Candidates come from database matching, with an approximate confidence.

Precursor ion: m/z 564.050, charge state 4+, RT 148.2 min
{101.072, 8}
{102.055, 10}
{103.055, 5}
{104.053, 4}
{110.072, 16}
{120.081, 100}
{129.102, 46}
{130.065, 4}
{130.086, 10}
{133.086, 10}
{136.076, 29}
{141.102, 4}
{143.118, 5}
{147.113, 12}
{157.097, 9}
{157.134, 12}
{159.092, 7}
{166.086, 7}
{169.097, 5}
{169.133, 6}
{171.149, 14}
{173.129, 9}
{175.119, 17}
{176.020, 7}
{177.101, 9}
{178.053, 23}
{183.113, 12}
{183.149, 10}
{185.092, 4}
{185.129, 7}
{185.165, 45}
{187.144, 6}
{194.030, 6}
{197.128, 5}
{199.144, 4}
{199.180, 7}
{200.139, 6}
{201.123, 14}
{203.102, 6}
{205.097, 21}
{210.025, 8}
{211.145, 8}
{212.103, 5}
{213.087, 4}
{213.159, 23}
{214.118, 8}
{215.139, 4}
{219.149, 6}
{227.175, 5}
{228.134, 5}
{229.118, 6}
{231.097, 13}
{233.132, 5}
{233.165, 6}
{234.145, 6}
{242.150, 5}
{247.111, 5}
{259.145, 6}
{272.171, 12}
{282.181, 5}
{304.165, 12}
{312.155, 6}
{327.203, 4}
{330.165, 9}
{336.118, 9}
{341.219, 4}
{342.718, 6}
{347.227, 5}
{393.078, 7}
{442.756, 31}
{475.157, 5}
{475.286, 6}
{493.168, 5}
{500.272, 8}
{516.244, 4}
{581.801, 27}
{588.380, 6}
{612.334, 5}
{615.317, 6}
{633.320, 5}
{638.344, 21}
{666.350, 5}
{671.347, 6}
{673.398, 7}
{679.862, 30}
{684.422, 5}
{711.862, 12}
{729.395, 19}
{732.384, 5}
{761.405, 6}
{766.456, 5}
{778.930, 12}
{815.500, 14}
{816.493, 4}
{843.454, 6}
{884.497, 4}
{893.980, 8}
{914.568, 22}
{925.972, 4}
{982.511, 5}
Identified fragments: 175.12: y1 | 272.17: y2 | 684.42: y5 | 342.72: y5++ | 884.50: y7 | 442.76: y7++ | 500.27: y8++ | 581.80: y9++ | 638.34: y10++ | 711.86: y11++ | 761.41: y12++ | 925.97: y15++ | 205.10: b2 | 304.17: b3 | 633.32: b6 | 732.38: b7 | 982.51: y8-NH3 | 679.86: y11-CH4SO++ | 729.40: y12-CH4SO++ | 893.98: y15-CH4SO++ | 615.32: b6-H2O | 177.10: a2 | 312.16: internal VTE-H2O | 330.17: internal VTE | 101.07: immonium Q | 102.06: immonium E | 104.05: immonium M | 120.08: immonium F | 136.08: immonium Y
Peptide candidates:
#1 FGVVTEVVM[Oxidation]IYDAEKQRPR, probability 0.99
Mods: oxidation on M9
Theoretical neutral mass: 2252.1623 Da
Backbone bonds with an ion: 13 of 18
From protein: DAZ-associated protein 1 (DAZAP1, Q96EP5)
Species: Homo sapiens

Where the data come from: Biological source: Homo sapiens. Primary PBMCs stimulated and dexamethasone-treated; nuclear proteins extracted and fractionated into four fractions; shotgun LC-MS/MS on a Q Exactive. Sample conditions: material: peripheral blood mononuclear cells; treatment: inflammatory stimulation plus dexamethasone; extract: nuclear proteins; method: Q Exactive LC-MS/MS. Protein cleavage by trypsin. Which fragmentation method? HCD.